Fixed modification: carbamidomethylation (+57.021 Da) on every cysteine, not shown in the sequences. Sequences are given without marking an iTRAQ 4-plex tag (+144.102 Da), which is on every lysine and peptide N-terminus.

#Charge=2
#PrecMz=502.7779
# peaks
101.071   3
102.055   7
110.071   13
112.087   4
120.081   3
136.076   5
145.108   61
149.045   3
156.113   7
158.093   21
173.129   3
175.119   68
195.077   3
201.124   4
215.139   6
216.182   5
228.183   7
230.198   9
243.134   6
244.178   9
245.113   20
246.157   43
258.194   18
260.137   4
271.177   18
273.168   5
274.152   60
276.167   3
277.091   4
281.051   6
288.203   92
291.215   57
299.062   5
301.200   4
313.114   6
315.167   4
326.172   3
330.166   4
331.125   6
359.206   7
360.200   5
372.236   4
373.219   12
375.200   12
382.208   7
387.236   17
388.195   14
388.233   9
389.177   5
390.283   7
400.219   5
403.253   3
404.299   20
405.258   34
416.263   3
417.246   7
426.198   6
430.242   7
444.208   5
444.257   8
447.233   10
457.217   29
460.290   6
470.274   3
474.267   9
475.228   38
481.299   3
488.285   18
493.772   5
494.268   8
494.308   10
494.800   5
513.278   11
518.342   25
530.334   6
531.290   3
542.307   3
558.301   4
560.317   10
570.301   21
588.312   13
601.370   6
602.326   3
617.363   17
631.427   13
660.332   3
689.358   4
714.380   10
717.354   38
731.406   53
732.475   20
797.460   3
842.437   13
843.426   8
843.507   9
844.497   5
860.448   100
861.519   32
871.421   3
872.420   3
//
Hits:
1. ENSIELR (98%)
Modifications: only the fixed ones | Formula: C39[13C]3H73N12[15N]O15 | Backbone bonds with an ion: 6 of 6 | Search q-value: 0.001 | Residues the ladder does not order: none
Assignments: 288.203 -> y2; 175.119 -> y1; 145.108 -> whole tag; 274.152 -> b1; 731.406 -> y6; 246.157 -> a1; 475.228 -> b3; 717.354 -> b5; 457.217 -> b3-H2O; 570.301 -> b4-H2O; 158.093 -> y1-NH3; 271.177 -> y2-NH3; 617.363 -> y5; 388.195 -> b2; 588.312 -> b4; 560.317 -> a4; 714.380 -> y6-NH3; 447.233 -> a3; 494.268 -> parent-NH3++; 417.246 -> y3; 102.055 -> imm(E); 530.334 -> y4; 215.139 -> internal IE-CO; 243.134 -> internal IE; 444.208 -> internal NSIE; 360.200 -> a2; 493.772 -> parent-H2O++; 400.219 -> y3-NH3; 315.167 -> internal NSI; 112.087 -> imm(R-NH3); 201.124 -> internal SI; 689.358 -> a5; 330.166 -> internal SIE; 173.129 -> internal SI-CO

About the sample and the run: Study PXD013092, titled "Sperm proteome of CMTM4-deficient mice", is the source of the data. Material from Mus musculus was analysed. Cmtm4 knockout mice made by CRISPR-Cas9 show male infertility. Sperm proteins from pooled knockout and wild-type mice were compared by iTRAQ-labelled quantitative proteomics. Digestion enzyme: trypsin. Measured on Q Exactive.